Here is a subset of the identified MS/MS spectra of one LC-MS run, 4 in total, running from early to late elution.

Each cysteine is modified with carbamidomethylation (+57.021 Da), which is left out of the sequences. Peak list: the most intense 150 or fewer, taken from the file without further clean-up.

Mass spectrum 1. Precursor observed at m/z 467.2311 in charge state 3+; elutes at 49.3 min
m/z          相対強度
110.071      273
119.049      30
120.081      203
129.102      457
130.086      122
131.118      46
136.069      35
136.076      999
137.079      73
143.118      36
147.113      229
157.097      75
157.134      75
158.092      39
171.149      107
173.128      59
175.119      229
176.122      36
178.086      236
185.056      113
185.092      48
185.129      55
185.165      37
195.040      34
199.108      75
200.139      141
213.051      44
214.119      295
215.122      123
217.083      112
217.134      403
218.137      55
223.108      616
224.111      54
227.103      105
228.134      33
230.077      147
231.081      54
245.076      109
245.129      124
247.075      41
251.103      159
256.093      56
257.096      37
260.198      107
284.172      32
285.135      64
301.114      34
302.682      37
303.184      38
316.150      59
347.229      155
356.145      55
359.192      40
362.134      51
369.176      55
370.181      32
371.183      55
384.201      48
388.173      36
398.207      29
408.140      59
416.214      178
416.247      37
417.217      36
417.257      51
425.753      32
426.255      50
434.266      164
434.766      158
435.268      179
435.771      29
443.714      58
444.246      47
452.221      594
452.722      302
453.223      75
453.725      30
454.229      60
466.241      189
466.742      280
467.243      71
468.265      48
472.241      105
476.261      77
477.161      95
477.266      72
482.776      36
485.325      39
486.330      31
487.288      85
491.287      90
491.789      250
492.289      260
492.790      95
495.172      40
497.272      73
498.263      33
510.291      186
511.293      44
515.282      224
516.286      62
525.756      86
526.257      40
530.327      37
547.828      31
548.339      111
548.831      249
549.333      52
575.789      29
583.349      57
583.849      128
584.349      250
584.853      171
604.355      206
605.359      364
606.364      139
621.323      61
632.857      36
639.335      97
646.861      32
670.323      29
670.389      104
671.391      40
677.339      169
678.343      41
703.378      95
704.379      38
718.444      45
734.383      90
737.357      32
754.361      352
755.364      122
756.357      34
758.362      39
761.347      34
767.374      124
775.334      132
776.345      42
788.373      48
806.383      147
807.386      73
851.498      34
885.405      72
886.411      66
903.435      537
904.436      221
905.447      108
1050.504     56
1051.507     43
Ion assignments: 147.113 y(1), 260.198 y(2), 347.229 y(3), 510.291 y(4), 639.335 y(5), 754.361 y(6), 885.405 y(7), 200.139 b(2), 416.214 b(4), 515.282 b(5), 761.347 b(7), 129.102 y(1)-H2O, 130.086 y(1)-NH3, 621.323 y(5)-H2O, 398.207 b(4)-H2O, 497.272 b(5)-H2O, 487.288 a(5), 316.150 internal-TDV, 408.140 internal-DEY, 444.246 internal-KTDV, 495.172 internal-DEYS, 136.076 immonium Y, 137.079 immonium Y+i, 417.217 b(4)+i, 511.293 y(4)+i, 516.286 b(5)+i, 755.364 y(6)+i, 886.411 y(7)+i
Leading candidate: AKTDVMDEYSIK
Est. probability: 99%
Mods: none; Monoisotopic mass: 1398.6701 Da; Backbone bonds with an ion: 9 of 11; Precursor neutral mass: 1398.671 Da

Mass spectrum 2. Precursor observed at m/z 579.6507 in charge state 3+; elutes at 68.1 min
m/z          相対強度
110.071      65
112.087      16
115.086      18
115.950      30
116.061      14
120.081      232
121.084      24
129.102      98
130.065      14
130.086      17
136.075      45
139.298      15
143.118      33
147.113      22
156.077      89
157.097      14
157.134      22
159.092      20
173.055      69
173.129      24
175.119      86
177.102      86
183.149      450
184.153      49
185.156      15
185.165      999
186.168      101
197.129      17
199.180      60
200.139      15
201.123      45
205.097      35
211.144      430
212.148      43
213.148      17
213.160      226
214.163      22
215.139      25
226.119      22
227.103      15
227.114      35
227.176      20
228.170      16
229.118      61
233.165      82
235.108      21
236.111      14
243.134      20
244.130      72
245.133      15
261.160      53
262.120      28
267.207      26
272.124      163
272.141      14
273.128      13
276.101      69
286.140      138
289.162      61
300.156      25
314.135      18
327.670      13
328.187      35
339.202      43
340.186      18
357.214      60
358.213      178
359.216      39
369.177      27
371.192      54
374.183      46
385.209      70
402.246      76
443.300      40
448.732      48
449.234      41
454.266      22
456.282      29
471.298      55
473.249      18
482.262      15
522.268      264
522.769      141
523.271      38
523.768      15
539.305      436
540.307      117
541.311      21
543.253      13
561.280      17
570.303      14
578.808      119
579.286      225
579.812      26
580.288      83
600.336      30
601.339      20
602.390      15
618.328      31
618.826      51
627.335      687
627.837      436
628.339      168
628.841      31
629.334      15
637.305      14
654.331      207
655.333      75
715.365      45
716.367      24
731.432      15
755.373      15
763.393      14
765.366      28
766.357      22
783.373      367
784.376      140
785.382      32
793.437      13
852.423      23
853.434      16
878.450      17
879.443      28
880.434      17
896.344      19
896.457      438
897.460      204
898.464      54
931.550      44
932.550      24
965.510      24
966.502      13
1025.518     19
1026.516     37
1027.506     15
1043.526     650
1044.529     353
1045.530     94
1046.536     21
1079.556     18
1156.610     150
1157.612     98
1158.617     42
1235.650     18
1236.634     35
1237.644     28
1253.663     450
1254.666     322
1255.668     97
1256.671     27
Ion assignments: 175.119 y(1), 289.162 y(2), 402.246 y(3), 539.305 y(4), 654.331 y(5), 327.670 y(5)(2+), 783.373 y(6), 896.457 y(7), 448.732 y(7)(2+), 1043.526 y(8), 522.268 y(8)(2+), 1156.610 y(9), 1253.663 y(10), 627.335 y(10)(2+), 213.160 b(2), 328.187 b(3), 385.209 b(4), 637.305 y(5)-NH3, 765.366 y(6)-H2O, 878.450 y(7)-H2O, 1025.518 y(8)-H2O, 1235.650 y(10)-H2O, 1236.634 y(10)-NH3, 618.328 y(10)-H2O(2+), 618.826 y(10)-NH3(2+), 185.165 a(2), 357.214 a(4), 129.102 internal-GV-CO, 157.097 internal-GV, 173.055 internal-DG, 183.149 internal-PL-CO, 197.129 internal-VP, 201.123 internal-ID-CO, 211.144 internal-PL, 215.139 internal-LE-CO, 229.118 internal-ID, 233.165 internal-LF-CO, 243.134 internal-LE, 261.160 internal-LF, 272.124 internal-DGV, 286.140 internal-IDG, 358.213 internal-PLF, 369.177 internal-DGVP, 471.298 internal-PLFL, 600.336 internal-PLFLE, 715.365 internal-PLFLED, 110.071 immonium H, 112.087 immonium R-NH3, 120.081 immonium F, 121.084 immonium F+i, 184.153 internal-PL-CO+i, 185.156 internal-PL-CO+2i, 186.168 a(2)+i, 212.148 internal-PL+i, 214.163 b(2)+i, 273.128 internal-DGV+i, 359.216 internal-PLF+i, 449.234 y(7)(2+)+i, 522.769 y(8)(2+)+i, 523.271 y(8)(2+)+2i, 523.768 y(8)(2+)+3i, 540.307 y(4)+i, 541.311 y(4)+2i, 601.339 internal-PLFLE+i, 627.837 y(10)(2+)+i, 628.339 y(10)(2+)+2i, 628.841 y(10)(2+)+3i, 655.333 y(5)+i, 716.367 internal-PLFLED+i, 784.376 y(6)+i, 785.382 y(6)+2i, 897.460 y(7)+i, 898.464 y(7)+2i, 1044.529 y(8)+i, 1045.530 y(8)+2i, 1046.536 y(8)+3i, 1157.612 y(9)+i, 1158.617 y(9)+2i, 1237.644 y(10)-NH3+i, 1254.666 y(10)+i, 1255.668 y(10)+2i, 1256.671 y(10)+3i
Leading candidate: VIDGVPLFLEDHLNR
Est. probability: 99%
Mods: none; Monoisotopic mass: 1735.9257 Da; Backbone bonds with an ion: 13 of 14; Precursor neutral mass: 1735.930 Da

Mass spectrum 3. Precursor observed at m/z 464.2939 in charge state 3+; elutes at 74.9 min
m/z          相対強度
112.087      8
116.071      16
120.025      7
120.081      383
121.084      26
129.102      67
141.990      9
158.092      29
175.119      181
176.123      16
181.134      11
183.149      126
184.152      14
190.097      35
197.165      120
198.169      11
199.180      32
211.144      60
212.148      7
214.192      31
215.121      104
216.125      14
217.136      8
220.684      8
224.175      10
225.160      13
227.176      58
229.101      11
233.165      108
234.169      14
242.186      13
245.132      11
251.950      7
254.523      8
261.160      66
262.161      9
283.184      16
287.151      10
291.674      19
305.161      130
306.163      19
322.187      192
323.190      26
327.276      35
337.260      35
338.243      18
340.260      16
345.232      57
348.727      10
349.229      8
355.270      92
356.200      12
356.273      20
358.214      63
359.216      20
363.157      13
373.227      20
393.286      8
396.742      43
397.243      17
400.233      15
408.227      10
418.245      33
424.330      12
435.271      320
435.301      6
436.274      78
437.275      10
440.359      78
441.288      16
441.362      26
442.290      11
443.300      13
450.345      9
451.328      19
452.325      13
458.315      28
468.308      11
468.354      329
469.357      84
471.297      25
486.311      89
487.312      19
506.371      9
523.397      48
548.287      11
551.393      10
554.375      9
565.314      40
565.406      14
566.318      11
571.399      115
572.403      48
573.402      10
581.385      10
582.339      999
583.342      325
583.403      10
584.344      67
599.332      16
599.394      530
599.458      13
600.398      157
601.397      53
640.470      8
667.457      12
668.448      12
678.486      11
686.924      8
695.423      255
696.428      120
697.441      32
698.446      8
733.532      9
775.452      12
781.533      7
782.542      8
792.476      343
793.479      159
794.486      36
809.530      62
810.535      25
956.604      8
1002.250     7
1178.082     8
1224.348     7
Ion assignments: 175.119 y(1), 322.187 y(2), 435.271 y(3), 582.339 y(4), 291.674 y(4)(2+), 695.423 y(5), 792.476 y(6), 396.742 y(6)(2+), 242.186 b(2), 355.270 b(3), 468.354 b(4), 599.394 b(5), 348.727 b(6)(2+), 809.530 b(7), 956.604 b(8), 158.092 y(1)-NH3, 305.161 y(2)-NH3, 418.245 y(3)-NH3, 565.314 y(4)-NH3, 775.452 y(6)-NH3, 224.175 b(2)-H2O, 225.160 b(2)-NH3, 337.260 b(3)-H2O, 338.243 b(3)-NH3, 450.345 b(4)-H2O, 451.328 b(4)-NH3, 581.385 b(5)-H2O, 214.192 a(2), 327.276 a(3), 440.359 a(4), 571.399 a(5), 781.533 a(7), 183.149 internal-PL-CO, 199.180 internal-II-CO, 211.144 internal-PL, 217.136 internal-IM-CO, 227.176 internal-II, 229.101 internal-MP, 233.165 internal-LF-CO, 245.132 internal-IM, 261.160 internal-LF, 340.260 internal-III, 358.214 internal-IIM, 408.227 internal-FLF, 471.297 internal-IIIM, 112.087 immonium R-NH3, 120.081 immonium F, 121.084 immonium F+i, 176.123 y(1)+i, 184.152 internal-PL-CO+i, 212.148 internal-PL+i, 234.169 internal-LF-CO+i, 262.161 internal-LF+i, 306.163 y(2)-NH3+i, 323.190 y(2)+i, 349.229 b(6)(2+)+i, 356.273 b(3)+i, 359.216 internal-IIM+i, 397.243 y(6)(2+)+i, 436.274 y(3)+i, 437.275 y(3)+2i, 441.362 a(4)+i, 469.357 b(4)+i, 566.318 y(4)-NH3+i, 572.403 a(5)+i, 573.402 a(5)+2i, 583.342 y(4)+i, 584.344 y(4)+2i, 600.398 b(5)+i, 601.397 b(5)+2i, 696.428 y(5)+i, 793.479 y(6)+i, 794.486 y(6)+2i, 810.535 b(7)+i
Leading candidate: KIIIMPLFLFR
Est. probability: 99%
Mods: none; Monoisotopic mass: 1389.8570 Da; Backbone bonds with an ion: 9 of 10; Precursor neutral mass: 1389.860 Da

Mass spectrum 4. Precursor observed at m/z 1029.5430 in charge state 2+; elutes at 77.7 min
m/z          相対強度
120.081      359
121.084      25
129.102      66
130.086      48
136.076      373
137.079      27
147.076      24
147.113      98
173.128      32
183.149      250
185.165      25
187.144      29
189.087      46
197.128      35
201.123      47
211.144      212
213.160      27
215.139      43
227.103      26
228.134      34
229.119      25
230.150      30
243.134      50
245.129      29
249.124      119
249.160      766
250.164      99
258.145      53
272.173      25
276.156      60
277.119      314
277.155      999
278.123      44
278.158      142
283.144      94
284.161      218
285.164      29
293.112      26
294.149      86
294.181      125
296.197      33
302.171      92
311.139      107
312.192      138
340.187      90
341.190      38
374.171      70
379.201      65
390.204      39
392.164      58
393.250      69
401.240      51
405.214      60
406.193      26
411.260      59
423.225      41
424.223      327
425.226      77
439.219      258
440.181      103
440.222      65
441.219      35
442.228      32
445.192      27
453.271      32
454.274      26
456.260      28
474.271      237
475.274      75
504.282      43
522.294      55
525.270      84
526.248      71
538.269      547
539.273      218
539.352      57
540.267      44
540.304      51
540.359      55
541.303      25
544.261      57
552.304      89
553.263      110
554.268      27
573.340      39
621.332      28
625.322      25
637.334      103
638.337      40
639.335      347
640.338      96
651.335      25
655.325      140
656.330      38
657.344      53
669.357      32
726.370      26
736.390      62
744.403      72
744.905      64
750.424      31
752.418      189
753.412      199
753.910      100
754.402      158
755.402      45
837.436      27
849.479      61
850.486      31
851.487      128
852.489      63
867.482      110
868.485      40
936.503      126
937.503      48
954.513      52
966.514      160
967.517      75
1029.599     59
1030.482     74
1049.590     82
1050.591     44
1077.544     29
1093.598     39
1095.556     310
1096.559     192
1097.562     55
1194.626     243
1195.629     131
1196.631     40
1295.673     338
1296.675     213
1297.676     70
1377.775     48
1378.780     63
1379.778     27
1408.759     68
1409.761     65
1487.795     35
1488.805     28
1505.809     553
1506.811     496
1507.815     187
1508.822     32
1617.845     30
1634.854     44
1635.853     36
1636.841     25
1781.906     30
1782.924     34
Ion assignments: 147.113 y(1), 276.156 y(2), 439.219 y(3), 552.304 y(4), 639.335 y(5), 752.418 y(6), 851.487 y(7), 966.514 y(8), 1095.556 y(9), 1194.626 y(10), 1295.673 y(11), 1408.759 y(12), 1505.809 y(13), 753.412 y(13)(2+), 1634.854 y(14), 1781.906 y(15), 277.155 b(2), 424.223 b(3), 553.263 b(4), 129.102 y(1)-H2O, 130.086 y(1)-NH3, 258.145 y(2)-H2O, 1077.544 y(9)-H2O, 1487.795 y(13)-H2O, 744.403 y(13)-H2O(2+), 249.160 a(2), 525.270 a(4), 173.128 internal-TV-CO, 183.149 internal-PL-CO, 185.165 internal-VL-CO, 187.144 internal-LT-CO, 197.128 internal-LT-H2O, 201.123 internal-TV, 211.144 internal-PL, 213.160 internal-VL, 215.139 internal-LT, 227.103 internal-EP, 229.119 internal-VE, 249.124 internal-FE-CO, 277.119 internal-FE, 283.144 internal-YF-CO, 293.112 internal-YE, 294.181 internal-PLT-H2O, 311.139 internal-YF, 312.192 internal-PLT, 340.187 internal-EPL, 374.171 internal-FEP, 411.260 internal-PLTV, 440.181 internal-YFE, 445.192 internal-TVED, 540.304 internal-PLTVE, 655.325 internal-PLTVED, 120.081 immonium F, 136.076 immonium Y, 121.084 immonium F+i, 137.079 immonium Y+i, 250.164 a(2)+i, 278.123 internal-FE+i, 278.158 b(2)+i, 341.190 internal-EPL+i, 425.226 b(3)+i, 440.222 y(3)+i, 541.303 internal-PLTVE+i, 554.268 b(4)+i, 640.338 y(5)+i, 656.330 internal-PLTVED+i, 744.905 y(13)-H2O(2+)+i, 753.910 y(13)(2+)+i, 852.489 y(7)+i, 967.517 y(8)+i, 1096.559 y(9)+i, 1097.562 y(9)+2i, 1195.629 y(10)+i, 1196.631 y(10)+2i, 1296.675 y(11)+i, 1297.676 y(11)+2i, 1409.761 y(12)+i, 1488.805 y(13)-H2O+i, 1506.811 y(13)+i, 1507.815 y(13)+2i, 1508.822 y(13)+3i, 1635.853 y(14)+i, 1782.924 y(15)+i
Leading candidate: LYFEPLTVEDVLSIYEK
Est. probability: 99%
Mods: none; Monoisotopic mass: 2057.0609 Da; Backbone bonds with an ion: 15 of 16; Precursor neutral mass: 2057.071 Da

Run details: The peptides result from digestion with trypsin. MS instrument: Orbitrap Exploris 480 | fragmentation: HCD.